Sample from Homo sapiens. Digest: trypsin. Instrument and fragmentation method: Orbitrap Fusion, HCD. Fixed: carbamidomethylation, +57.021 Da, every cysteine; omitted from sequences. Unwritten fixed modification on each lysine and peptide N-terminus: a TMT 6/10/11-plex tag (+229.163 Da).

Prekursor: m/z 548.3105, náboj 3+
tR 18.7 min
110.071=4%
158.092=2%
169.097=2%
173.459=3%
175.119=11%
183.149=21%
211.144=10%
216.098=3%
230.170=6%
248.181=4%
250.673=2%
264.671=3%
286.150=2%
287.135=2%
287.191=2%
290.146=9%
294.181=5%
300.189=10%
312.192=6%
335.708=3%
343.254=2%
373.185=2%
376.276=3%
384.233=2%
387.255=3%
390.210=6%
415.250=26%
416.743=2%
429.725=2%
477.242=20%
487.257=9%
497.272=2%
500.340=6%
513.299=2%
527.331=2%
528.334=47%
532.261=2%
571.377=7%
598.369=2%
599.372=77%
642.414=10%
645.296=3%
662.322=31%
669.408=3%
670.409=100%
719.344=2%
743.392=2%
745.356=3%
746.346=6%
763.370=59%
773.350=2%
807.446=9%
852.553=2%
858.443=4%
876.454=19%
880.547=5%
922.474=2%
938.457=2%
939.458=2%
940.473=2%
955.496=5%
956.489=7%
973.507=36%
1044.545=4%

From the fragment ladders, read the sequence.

Converting the precursor at m/z 548.3105 (3+) to neutral mass gives 1641.910 Da.

y ladder (C-terminus first), start = water + proton (19.018):
y1 175.119: +156.101 = R
y3 390.210: +215.091 = a mass that would fit N + T, or Q + S
y4 477.242: +87.032 = S
y6 662.322: +185.080 = a mass that would fit A + N, or G + Q
y7 763.370: +101.048 = T
y8 876.454: +113.084 = L/I
y9 973.507: +97.053 = P
y10 1044.545: +71.038 = A
Step from the last y ion to MH+: 598.37 = an open gap

b series (read from the N-terminus; start 1.007, a proton):
b1 287.191: +286.184 = G with the terminal +229.16
b2 415.250: +128.059 = Q
b3 528.334: +113.084 = L/I
b4 599.372: +71.038 = A
b5 670.409: +71.037 = A
b7 880.547: +210.138 = a mass that would fit L/I + P

That gives GQLAAPLT{185.080}S{215.091}R; these steps do not settle the rest. Each L may be isoleucine.

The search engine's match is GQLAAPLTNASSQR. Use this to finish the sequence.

185.080 = NA (calculated 185.080)
215.091 = SQ (calculated 215.091)
The whole peptide comes to 1641.900 Da, against 1641.910 measured.

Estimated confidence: 0.99
Peak labels:
b(5)	670.409
b(4)	599.372
y(7)	763.370
b(3)	528.334
y(9)	973.507
y(6)	662.322
b(2)	415.250
int PL-CO	183.149
y(4)	477.242
y(8)	876.454
y(1)	175.119
a(5)	642.414
int PL	211.144
y(9)^2	487.257
a(4)	571.377
y(3)	390.210
intact tag	230.170
a(3)	500.340
int PLT	312.192
y(7)-NH3	746.346
b(7)	880.547
y(9)-H2O	955.496
int PLT-H2O	294.181
y(8)-H2O	858.443
y(10)	1044.545
y(7)-H2O	745.356
int TN	216.098
y(6)-NH3	645.296
a(2)	387.255
y(1)-NH3	158.092
int PLTNA	497.272
b(1)	287.191
y(2)-NH3	286.150
y(3)-NH3	373.185
int AP	169.097
int TNA	287.135
y(8)-H2O^2	429.725
a(7)	852.553